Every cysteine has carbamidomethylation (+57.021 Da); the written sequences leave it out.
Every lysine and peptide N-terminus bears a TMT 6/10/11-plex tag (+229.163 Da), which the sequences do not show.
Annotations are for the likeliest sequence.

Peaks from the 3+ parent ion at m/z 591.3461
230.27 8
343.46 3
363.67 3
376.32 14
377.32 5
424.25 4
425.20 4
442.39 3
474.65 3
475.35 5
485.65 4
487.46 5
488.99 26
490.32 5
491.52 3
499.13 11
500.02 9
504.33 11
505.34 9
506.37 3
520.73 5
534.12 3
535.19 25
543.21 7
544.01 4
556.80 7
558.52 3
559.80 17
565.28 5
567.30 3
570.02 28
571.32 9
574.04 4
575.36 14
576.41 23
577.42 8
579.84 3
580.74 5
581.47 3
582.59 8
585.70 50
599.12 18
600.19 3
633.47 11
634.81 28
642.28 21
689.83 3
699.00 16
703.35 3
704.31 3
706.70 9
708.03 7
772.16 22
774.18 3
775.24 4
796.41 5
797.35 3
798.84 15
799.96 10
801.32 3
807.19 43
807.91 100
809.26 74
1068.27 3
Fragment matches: 376.32 y1, 377.32 y1 13C, 488.99 b4^2, 490.32 b2, 576.41 y3, 577.42 y3 13C, 585.70 precursor-H2O^3, 599.12 b6^2, 633.47 y4, 642.28 b7^2 or y7^2, 699.00 b8^2, 706.70 y8^2, 796.41 y5, 797.35 y5 13C
Putative IDs:
* MEKEYGSLK | 0.99
Chemical formula: C71[13C]12H137N14[15N]3O22S; Calculated mass: 1771.0158 Da; Precursor mass error: +0.4 ppm; Backbone bonds with an ion: 6 of 8; Source protein: Secretogranin-3 (SCG3, Q8WXD2); Protein positions: 376-384; Organism: Homo sapiens; Stretches of unproven order: K3-E4, S7-L8

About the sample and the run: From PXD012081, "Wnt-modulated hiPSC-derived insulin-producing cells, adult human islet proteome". Species: Homo sapiens. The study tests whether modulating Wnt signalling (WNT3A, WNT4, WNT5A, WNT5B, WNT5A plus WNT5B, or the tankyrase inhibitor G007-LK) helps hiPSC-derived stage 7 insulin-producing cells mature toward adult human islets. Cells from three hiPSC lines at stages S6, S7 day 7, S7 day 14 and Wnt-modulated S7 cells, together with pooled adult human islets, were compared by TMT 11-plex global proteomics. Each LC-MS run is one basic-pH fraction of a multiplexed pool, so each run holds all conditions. Sample details: run type: fraction series; material: hiPSC-derived pancreatic endocrine cells and adult pancreatic islets (mixed in TMT pool); extract: basic pH reversed-phase peptide fraction. Enzymatic digestion was performed using trypsin. Run on Orbitrap Fusion, fragmented with CID. Low-resolution MS/MS; allow 0.5 m/z on fragment masses.